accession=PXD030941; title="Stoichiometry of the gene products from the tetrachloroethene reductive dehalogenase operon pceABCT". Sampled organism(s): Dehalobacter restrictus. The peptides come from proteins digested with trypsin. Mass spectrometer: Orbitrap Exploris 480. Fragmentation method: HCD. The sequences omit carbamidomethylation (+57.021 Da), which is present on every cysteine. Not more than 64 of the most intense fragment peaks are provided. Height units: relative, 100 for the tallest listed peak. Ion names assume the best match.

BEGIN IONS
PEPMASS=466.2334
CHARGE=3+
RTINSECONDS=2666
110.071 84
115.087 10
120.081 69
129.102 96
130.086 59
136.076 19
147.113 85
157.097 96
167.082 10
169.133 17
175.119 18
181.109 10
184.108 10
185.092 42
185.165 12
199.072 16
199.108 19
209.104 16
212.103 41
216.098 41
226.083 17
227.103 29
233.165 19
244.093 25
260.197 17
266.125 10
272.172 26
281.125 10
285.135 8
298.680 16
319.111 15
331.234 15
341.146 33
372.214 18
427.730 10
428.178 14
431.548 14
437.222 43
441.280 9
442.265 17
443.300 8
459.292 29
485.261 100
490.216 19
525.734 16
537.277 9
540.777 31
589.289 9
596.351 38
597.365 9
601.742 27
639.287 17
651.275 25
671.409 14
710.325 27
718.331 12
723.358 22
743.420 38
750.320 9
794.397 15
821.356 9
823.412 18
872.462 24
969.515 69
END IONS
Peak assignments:
147.113,y1 +K
260.197,y2 +L
331.234,y3 +A
459.292,y4 +Q
596.351,y5 +H
298.680,y5²⁺
743.420,y6 +F
372.214,y6²⁺
872.462,y7 +E
969.515,y8 +P
485.261,y8²⁺
437.222,y11³⁺ +PNE
185.092,b2 +SP
428.178,b4 +NE
129.102,y1-H2O
130.086,y1-NH3
441.280,y4-H2O
442.265,y4-NH3
427.730,y7-H2O²⁺
540.777,y9-H2O²⁺
167.082,b2-H2O
281.125,b3-H2O
157.097,a2
184.108,int. PN-CO
199.108,int. EP-CO
212.103,int. PN
216.098,int. NE-CO
226.083,int. NE-H2O
227.103,int. EP
244.093,int. NE
266.125,int. HQ
285.135,int. FH
341.146,int. PNE
639.287,int. PEFHQ
710.325,int. PEFHQA
110.071,imm H
120.081,imm F
Call: SPNEPEFHQALK - near certain, 99%
Modified residues: none; Molecular formula: C62H93N17O20; Mass error: +0.1 ppm; Bonds covered: 10 of 11; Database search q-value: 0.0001; Protein: Glutamate dehydrogenase (GQ588_12140, A0A857DL77); Position in protein: 15-26; Organism: Dehalobacter restrictus; Residues the ladder does not order: N3-E4